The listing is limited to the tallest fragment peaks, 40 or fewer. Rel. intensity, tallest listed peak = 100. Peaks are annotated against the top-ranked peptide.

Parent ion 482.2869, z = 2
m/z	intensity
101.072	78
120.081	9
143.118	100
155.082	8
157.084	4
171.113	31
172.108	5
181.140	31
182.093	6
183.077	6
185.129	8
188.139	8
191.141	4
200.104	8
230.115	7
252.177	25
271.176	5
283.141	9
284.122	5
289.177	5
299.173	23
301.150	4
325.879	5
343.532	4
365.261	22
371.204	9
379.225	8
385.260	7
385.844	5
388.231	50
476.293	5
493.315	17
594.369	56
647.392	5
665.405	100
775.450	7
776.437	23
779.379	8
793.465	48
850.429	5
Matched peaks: 181.14 [y1], 252.18 [y2], 365.26 [y3], 493.32 [y4], 594.37 [y5], 665.41 [y6], 793.47 [y7], 171.11 [b2], 299.17 [b3], 476.29 [y4-NH3], 289.18 [y5-NH3++], 647.39 [y6-H2O], 775.45 [y7-H2O], 776.44 [y7-NH3], 388.23 [y7-H2O++], 143.12 [a2], 271.18 [a3], 172.11 [internal QA-CO], 185.13 [internal LA], 200.10 [internal QA], 230.12 [internal TQ], 283.14 [internal QAT-H2O], 301.15 [internal QAT], 101.07 [immonium Q]
Peptide call: GLQATQLAR[+6.0201]
Certainty: very strong, 99%
Next best: none in contention
Modifications: a heavy SILAC label on R9
Monoisotopic mass: 962.5605 Da
Precursor error: -1.3 ppm
Source protein: Thiosulfate:glutathione sulfurtransferase (TSTD1, Q8NFU3)
Neutral mass: 962.559 Da

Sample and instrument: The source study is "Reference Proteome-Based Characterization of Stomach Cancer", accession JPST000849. The sample was obtained from Homo sapiens. Sample conditions: strain: SNU-5; material: cells; health: stomach cancer; fraction: fraction 7. Digestion of the proteins employed trypsin. Instrument: Q Exactive; fragmentation: HCD.